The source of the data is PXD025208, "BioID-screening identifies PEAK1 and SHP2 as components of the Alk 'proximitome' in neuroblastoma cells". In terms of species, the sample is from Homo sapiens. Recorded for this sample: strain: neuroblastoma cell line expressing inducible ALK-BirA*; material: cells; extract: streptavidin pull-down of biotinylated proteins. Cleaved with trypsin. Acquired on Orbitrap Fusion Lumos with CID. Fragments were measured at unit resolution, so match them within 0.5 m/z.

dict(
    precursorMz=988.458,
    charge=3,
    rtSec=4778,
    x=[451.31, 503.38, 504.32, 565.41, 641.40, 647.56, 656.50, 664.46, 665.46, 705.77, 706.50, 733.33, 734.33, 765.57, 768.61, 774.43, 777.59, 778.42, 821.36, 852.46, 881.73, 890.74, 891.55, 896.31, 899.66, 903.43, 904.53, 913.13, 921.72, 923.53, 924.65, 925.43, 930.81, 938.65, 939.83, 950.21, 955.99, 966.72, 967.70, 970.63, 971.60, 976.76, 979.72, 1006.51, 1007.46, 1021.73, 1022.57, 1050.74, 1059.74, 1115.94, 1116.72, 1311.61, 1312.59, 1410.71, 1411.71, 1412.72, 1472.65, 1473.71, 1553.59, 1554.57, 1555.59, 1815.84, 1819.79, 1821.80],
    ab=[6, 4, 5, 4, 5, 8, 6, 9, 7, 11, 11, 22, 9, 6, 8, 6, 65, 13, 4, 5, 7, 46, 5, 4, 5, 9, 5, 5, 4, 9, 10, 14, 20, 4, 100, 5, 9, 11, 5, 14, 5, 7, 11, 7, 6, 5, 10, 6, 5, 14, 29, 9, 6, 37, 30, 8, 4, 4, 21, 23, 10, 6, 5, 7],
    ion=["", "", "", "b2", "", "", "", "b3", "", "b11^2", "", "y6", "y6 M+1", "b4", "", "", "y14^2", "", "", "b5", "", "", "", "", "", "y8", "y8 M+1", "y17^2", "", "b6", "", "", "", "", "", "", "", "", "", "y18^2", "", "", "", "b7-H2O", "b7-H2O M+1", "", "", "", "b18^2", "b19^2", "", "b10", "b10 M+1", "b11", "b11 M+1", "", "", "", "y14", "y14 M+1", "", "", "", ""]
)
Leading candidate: [TMTpro]-FLVTSATN[Deamidated]GDVPC[Methylthio]SDTTGIQEDADR
Est. probability: 0.85
Alternatives: none in contention
Modified residues: a TMTpro tag on the N-terminus, deamidation on N8 and methylthio (MMTS) blocking on C13
Molecular formula: C116[13C]7H196N30[15N]2O48S2
Theoretical neutral mass: 2962.3497 Da
Backbone bonds with an ion: 12 of 24
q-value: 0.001
Protein match: Kinase D-interacting substrate of 220 kDa (KIDINS220, Q9ULH0)
Residues: 855-879
Organism: Homo sapiens